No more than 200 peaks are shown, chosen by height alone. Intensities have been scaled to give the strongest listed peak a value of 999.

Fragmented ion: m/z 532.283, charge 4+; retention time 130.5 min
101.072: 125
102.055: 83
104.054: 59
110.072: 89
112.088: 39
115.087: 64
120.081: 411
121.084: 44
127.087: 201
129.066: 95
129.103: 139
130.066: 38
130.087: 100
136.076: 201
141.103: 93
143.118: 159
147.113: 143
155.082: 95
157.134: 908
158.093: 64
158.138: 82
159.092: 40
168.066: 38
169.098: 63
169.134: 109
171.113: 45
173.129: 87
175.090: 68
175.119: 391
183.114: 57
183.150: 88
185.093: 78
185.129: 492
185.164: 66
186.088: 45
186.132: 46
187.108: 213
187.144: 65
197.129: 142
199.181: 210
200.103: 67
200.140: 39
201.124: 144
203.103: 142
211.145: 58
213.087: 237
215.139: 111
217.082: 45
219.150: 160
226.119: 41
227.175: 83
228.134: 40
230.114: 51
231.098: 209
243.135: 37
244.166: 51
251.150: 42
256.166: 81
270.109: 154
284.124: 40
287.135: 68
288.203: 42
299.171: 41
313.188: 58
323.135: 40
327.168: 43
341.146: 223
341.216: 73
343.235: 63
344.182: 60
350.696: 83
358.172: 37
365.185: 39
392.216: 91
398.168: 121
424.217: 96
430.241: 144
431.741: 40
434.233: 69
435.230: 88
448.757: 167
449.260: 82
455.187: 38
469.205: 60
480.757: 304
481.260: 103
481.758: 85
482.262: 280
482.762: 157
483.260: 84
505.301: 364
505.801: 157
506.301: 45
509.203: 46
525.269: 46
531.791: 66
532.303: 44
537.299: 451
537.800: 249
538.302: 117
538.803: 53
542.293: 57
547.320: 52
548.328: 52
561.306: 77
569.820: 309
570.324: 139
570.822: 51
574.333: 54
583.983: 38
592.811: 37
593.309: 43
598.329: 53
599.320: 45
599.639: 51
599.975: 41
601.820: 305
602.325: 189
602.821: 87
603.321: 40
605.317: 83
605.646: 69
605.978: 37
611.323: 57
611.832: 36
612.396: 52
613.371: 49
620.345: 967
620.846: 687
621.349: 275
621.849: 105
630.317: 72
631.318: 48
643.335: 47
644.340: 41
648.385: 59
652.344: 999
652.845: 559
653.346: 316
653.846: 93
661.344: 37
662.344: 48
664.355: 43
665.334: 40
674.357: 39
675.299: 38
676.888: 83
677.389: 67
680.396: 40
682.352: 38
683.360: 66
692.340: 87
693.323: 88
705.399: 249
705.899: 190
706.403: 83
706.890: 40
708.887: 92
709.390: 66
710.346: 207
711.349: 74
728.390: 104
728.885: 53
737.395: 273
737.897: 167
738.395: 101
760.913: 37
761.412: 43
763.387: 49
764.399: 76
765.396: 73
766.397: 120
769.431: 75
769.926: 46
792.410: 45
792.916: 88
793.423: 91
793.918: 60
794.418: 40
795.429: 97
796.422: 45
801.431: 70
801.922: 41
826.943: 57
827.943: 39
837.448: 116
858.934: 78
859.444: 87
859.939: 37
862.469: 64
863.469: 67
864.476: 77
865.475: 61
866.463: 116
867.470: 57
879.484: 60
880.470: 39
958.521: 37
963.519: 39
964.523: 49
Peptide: ALAGPDQGITEILM(ox)NRPSAR
Assignment confidence: 99%
Modifications: oxidation on M14 | Cleavages seen: 15 of 19 | Protein match: Enoyl-CoA hydratase domain-containing protein 2, mitochondrial (ECHDC2, Q86YB7) | Protein's organism: Homo sapiens | Neutral mass: 2125.103 Da | Stretches of unproven order: A1-L2, N15-R16, P17-A19
Annotated peaks: [(101.072, "imm Q"), (102.055, "imm E"), (104.054, "imm M"), (112.088, "imm R-NH3"), (157.134, "a2"), (158.093, "y1-NH3"), (158.138, "a2 iso1"), (175.119, "y1"), (185.129, "b2"), (186.132, "b2 iso1"), (226.119, "int(AGP)"), (256.166, "b3"), (270.109, "int(GPD)"), (299.171, "int(QGI)"), (313.188, "b4"), (341.146, "int(PDQ)"), (344.182, "int(ITE)"), (350.696, "y6++"), (392.216, "y7-CH4SO++"), (398.168, "int(GPDQ)"), (424.217, "y7++"), (430.241, "y4"), (435.230, "y11+++"), (448.757, "y8-CH4SO++"), (449.260, "y8-CH4SO++ iso1"), (480.757, "y8++"), (481.260, "y8++ iso1"), (481.758, "y8++ iso2"), (505.301, "y9-CH4SO++"), (505.801, "y9-CH4SO++ iso1"), (506.301, "y9-CH4SO++ iso2"), (525.269, "b6"), (537.299, "y9++"), (537.800, "y9++ iso1"), (538.302, "y9++ iso2"), (538.803, "y9++ iso3"), (569.820, "y10-CH4SO++"), (570.324, "y10-CH4SO++ iso1"), (570.822, "y10-CH4SO++ iso2"), (592.811, "y10-H2O++"), (593.309, "y10-NH3++"), (601.820, "y10++"), (602.325, "y10++ iso1"), (602.821, "y10++ iso2"), (603.321, "y10++ iso3"), (605.317, "y16+++"), (605.646, "y16+++ iso1"), (605.978, "y16+++ iso2"), (620.345, "y11-CH4SO++"), (620.846, "y11-CH4SO++ iso1"), (621.349, "y11-CH4SO++ iso2"), (621.849, "y11-CH4SO++ iso3"), (643.335, "y11-H2O++"), (652.344, "y11++"), (652.845, "y11++ iso1"), (653.346, "y11++ iso2"), (653.846, "y11++ iso3"), (676.888, "y12-CH4SO++"), (677.389, "y12-CH4SO++ iso1"), (682.352, "a8"), (683.360, "y6-NH3"), (692.340, "b8-H2O"), (693.323, "b8-NH3"), (705.399, "y13-CH4SO++"), (705.899, "y13-CH4SO++ iso1"), (706.403, "y13-CH4SO++ iso2"), (708.887, "y12++"), (709.390, "y12++ iso1"), (710.346, "b8"), (711.349, "b8 iso1"), (728.390, "y13-H2O++"), (728.885, "y13-H2O++ iso1"), (737.395, "y13++"), (737.897, "y13++ iso1"), (738.395, "y13++ iso2"), (769.431, "y14-CH4SO++"), (769.926, "y14-CH4SO++ iso1"), (792.916, "y14-NH3++"), (793.423, "y14-NH3++ iso1"), (793.918, "y14-NH3++ iso2"), (794.418, "y14-NH3++ iso3"), (801.431, "y14++"), (826.943, "y15-CH4SO++"), (858.934, "y15++")]

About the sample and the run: Origin (species): Homo sapiens. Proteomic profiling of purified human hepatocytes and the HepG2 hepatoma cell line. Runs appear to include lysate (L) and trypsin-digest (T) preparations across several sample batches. The enzyme used for digestion was trypsin. Fragmentation used: HCD.